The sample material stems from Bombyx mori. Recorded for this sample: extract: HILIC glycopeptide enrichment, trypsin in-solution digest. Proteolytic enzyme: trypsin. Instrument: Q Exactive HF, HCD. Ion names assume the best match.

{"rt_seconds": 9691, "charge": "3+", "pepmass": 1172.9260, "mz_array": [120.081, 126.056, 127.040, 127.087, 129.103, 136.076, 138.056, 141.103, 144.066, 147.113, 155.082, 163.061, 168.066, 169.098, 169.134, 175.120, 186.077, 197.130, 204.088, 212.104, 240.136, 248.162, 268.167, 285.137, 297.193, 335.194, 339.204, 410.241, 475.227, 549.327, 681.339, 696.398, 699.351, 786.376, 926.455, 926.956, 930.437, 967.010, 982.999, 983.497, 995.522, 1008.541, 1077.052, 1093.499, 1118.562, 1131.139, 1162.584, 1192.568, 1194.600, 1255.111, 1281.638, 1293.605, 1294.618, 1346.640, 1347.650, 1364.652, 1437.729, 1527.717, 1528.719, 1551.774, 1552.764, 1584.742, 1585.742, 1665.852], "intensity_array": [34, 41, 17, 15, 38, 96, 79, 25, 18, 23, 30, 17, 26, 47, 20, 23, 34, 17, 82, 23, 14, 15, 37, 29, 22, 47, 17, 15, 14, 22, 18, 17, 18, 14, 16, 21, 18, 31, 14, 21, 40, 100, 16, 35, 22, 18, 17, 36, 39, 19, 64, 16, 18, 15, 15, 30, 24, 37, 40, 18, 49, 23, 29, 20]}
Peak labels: {"F immonium": 120.081, "int. GP-CO": 127.087, "y1-H2O": 129.103, "Y immonium": 136.076, "y1": 147.113, "int. GP": 155.082, "int. GPG": 212.104, "y2": 248.162, "int. PGL": 268.167, "b2": 285.137, "y3": 335.194, "y5": 549.327, "b6-H2O": 681.339, "y6": 696.398, "b6": 699.351, "b7": 786.376, "b18++": 926.455, "b18++ M+1": 926.956, "b9": 930.437, "y19++": 967.010, "b19++": 982.999, "b19++ M+1": 983.497, "y20++": 995.522, "y9": 1008.541, "y21++": 1077.052, "b10": 1093.499, "b22++": 1118.562, "b11": 1192.568, "y11": 1194.600, "b25++": 1255.111, "y12": 1281.638, "b12": 1293.605, "b26-H2O++": 1294.618, "b13-H2O": 1346.640, "b13-H2O M+1": 1347.650, "b13": 1364.652, "y14": 1437.729, "b14": 1527.717, "b14 M+1": 1528.719, "y15": 1552.764, "b15": 1584.742, "b15 M+1": 1585.742, "y16": 1665.852}
Possible sequences:
  FHVDSISSGYVTAYGPGLIN[Deamidated]GVSGEPSQFTISTK (prob. 98%)
PTMs: deamidation on N20; Formula: C158H238N38O53; Theoretical neutral mass: 3515.7096 Da; Precursor error: +13.2 ppm; Share of listed intensity explained: 69%